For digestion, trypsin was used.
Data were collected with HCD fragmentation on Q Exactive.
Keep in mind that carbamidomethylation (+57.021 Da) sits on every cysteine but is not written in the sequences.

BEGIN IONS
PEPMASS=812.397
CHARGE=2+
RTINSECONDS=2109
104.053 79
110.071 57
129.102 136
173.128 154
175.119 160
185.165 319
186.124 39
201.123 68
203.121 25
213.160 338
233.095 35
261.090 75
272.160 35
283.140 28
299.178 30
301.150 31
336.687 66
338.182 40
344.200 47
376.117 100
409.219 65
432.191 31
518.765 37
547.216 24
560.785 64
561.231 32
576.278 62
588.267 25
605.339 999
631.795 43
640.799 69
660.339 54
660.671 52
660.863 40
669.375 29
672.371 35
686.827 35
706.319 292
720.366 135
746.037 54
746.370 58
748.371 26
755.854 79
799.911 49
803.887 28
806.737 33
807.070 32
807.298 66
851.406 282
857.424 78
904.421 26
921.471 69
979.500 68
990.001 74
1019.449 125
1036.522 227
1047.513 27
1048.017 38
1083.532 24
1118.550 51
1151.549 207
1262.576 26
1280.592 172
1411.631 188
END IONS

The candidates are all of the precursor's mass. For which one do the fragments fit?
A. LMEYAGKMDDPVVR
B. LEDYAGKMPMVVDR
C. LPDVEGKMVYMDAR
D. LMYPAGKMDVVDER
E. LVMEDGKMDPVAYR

Candidate E, LVMEDGKMDPVAYR.

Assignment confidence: 0.99
Matched peaks: 104.053 (M immonium), 175.119 (y1), 185.165 (a2), 186.124 (int GK), 213.160 (b2), 233.095 (int ME-CO), 261.090 (int ME), 301.150 (int DGK), 338.182 (y2), 344.200 (b3), 376.117 (int MED), 409.219 (y3), 432.191 (int DGKM), 518.765 (y9^2+), 576.278 (y10^2+), 588.267 (b5), 605.339 (y5), 631.795 (y11-H2O^2+), 640.799 (y11^2+), 706.319 (y12^2+), 720.366 (y6), 755.854 (y13^2+), 803.887 (prec-NH3^2+), 851.406 (y7), 904.421 (b8), 979.500 (y8), 1019.449 (b9), 1036.522 (y9), 1151.549 (y10), 1262.576 (y11-H2O), 1280.592 (y11), 1411.631 (y12)